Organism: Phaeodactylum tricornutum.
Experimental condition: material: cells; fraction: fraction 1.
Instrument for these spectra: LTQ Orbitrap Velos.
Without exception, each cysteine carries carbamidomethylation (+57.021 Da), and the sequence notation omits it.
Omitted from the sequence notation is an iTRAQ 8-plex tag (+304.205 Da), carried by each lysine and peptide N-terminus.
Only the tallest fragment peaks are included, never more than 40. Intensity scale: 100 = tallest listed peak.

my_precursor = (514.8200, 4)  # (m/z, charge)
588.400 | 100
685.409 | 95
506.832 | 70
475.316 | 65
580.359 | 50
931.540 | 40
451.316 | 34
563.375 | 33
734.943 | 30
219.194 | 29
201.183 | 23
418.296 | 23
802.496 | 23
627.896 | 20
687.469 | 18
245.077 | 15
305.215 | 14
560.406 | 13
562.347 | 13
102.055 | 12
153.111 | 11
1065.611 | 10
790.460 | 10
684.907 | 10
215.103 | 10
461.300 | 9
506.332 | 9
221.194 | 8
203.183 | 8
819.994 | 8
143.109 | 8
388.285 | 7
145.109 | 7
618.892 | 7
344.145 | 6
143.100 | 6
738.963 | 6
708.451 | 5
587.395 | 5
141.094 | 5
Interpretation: IGLVDELKEK, very strong
Modifications: only the fixed ones; Monoisotopic mass: 2055.2708 Da; Mass error: -9.7 ppm; Explained intensity: 82%
Assigned peaks: imm(E) = 102.055 | internal-VD = 215.103 | internal-DE = 245.077 | cleaved tag = 305.215 | internal-VDE = 344.145 | b(1) = 418.296 | y(1) = 451.316 | b(2) = 475.316 | y(3)²⁺ = 506.832 | a(3) = 560.406 | y(2)-H2O = 562.347 | y(4)²⁺ = 563.375 | y(2) = 580.359 | b(3) = 588.400 | y(5)-H2O²⁺ = 618.892 | y(5)²⁺ = 627.896 | y(6)²⁺ = 685.409 | b(4) = 687.469 | y(7)²⁺ = 734.943 | b(8)²⁺ = 738.963 | internal-DELK = 790.460 | b(5) = 802.496 | y(9)²⁺ = 819.994 | b(6) = 931.540